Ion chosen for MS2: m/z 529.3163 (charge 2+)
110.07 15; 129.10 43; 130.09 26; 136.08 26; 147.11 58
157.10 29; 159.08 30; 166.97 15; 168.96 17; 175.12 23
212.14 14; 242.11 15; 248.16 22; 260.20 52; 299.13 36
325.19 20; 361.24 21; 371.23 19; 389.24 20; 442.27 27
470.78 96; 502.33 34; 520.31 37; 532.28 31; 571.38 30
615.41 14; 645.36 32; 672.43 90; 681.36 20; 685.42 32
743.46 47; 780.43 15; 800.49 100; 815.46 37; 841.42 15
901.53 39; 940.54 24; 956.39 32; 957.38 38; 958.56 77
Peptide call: VGTGAGLLEIK
P(correct): 0.99
Alternative assignments: n/a
Theoretical neutral mass: 1056.6179 Da | Backbone bonds with an ion: 10 of 10 | Taxon: Homo sapiens | Residues the ladder does not order: none
Assigned peaks:
a2 129.10
y1-NH3 130.09
y1 147.11
b2 157.10
internal GT 159.08
y2 260.20
y3-H2O 371.23
y3 389.24
y9-H2O^2 442.27
y10-H2O^2 470.78
y4 502.33
prec-H2O^2 520.31
y5 615.41
y6 672.43
y7 743.46
b9-H2O 780.43
y8 800.49
y9 901.53
y10-H2O 940.54
y10 958.56

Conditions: Material from Homo sapiens was analysed. Spectra were acquired by HCD fragmentation.